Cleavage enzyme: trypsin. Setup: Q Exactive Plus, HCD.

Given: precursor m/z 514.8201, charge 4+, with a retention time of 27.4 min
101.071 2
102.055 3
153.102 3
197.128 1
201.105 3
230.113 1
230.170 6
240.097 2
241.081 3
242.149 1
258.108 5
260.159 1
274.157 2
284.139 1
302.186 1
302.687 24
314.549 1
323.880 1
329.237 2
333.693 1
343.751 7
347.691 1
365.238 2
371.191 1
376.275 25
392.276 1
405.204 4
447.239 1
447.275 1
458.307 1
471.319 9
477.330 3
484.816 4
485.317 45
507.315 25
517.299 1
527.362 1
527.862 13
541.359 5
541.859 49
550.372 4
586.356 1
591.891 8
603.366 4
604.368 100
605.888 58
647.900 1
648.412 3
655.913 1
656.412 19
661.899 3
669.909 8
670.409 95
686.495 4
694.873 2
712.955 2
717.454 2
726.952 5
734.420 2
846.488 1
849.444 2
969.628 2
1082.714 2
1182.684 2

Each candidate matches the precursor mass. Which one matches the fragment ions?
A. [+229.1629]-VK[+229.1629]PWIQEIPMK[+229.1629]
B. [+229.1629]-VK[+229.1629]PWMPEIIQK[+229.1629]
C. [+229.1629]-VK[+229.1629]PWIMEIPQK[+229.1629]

Option: A; peptide: [+229.1629]-VK[+229.1629]PWIQEIPMK[+229.1629].

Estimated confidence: almost certain, 99%
Interpreted peaks:
y3	604.368
b7++	670.409
b6++	605.888
b5++	541.859
b4++	485.317
y2	507.315
y1	376.275
y3++	302.687
b2++	343.751
cleaved tag	230.170
b8++	726.952
internal QE	258.108
b2	686.495
E immonium	102.055
b7-NH3++	661.899
Q immonium	101.071
b5	1082.714
y4	717.454
b1	329.237
b4	969.628
internal QE-H2O	240.097
y5	846.488
internal PW	284.139
b3++	392.276
internal IQ	242.149
internal QE-CO	230.113
internal IQE	371.191
y3-H2O	586.356